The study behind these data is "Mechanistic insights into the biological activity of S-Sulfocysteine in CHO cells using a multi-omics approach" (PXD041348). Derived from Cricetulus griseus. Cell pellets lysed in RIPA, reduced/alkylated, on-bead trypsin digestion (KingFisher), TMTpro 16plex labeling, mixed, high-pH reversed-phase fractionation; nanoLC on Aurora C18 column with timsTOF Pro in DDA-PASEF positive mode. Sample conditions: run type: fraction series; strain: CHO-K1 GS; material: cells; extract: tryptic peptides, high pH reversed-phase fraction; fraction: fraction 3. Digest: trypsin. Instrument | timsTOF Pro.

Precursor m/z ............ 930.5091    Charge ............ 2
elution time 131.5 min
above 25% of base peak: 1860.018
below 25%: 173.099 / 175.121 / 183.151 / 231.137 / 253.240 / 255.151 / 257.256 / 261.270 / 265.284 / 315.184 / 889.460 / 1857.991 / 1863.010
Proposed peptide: [TMTpro]-PLVEIDGMPLTQSR
Certainty: low
Not ruled out: [TMTpro]-IMHQRVFGTYFR at M+1 (very low)
Precursor neutral mass: 1859.004 Da
Fragment annotation, taking the likeliest candidate:
175.121 y1
889.460 y8
1860.018 precursor